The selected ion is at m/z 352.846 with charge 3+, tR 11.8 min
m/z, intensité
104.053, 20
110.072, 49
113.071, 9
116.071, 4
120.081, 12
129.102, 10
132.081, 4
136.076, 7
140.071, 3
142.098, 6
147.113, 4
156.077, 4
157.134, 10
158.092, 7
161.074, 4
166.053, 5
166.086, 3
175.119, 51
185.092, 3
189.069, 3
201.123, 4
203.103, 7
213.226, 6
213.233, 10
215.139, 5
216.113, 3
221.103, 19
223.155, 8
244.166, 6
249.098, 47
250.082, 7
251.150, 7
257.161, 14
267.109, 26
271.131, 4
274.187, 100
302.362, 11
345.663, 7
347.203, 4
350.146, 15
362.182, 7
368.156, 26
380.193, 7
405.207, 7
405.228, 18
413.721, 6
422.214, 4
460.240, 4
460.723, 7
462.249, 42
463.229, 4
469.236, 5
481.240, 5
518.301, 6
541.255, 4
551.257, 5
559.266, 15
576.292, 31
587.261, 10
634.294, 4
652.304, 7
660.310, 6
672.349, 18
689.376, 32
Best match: TEHLNGMVR, firm
Modifications: none; Molecular formula: C43H73N15O14S; Calculated monoisotopic mass: 1055.5182 Da; Intensity explained: 74%; Backbone bonds with an ion: 7 of 8; Observed mass: 1055.516 Da; Residues whose order the peaks leave open: T1-E2
Fragment matches: [(104.053, "imm(M)"), (110.072, "imm(H)"), (158.092, "y1-NH3+"), (161.074, "int. GM-CO"), (175.119, "y1+"), (189.069, "int. GM"), (203.103, "a2+"), (223.155, "int. HL-CO"), (249.098, "int. EH-H2O"), (251.150, "int. HL"), (257.161, "y2-NH3+"), (267.109, "int. EH"), (274.187, "y2+"), (350.146, "b3-H2O+"), (362.182, "int. EHL-H2O"), (368.156, "b3+"), (380.193, "int. EHL"), (405.207, "y7-NH3++"), (405.228, "y3+"), (413.721, "y7++"), (422.214, "int. HLNG"), (462.249, "y4+"), (463.229, "b4-H2O+"), (469.236, "y8-H2O++"), (481.240, "b4+"), (559.266, "y5-NH3+"), (576.292, "y5+"), (634.294, "b6-H2O+"), (652.304, "b6+"), (672.349, "y6-NH3+"), (689.376, "y6+")]

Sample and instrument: Sample: Legionella pneumophila. Enzymatic digestion was performed using trypsin. Spectra were acquired by HCD fragmentation; the instrument was Q Exactive.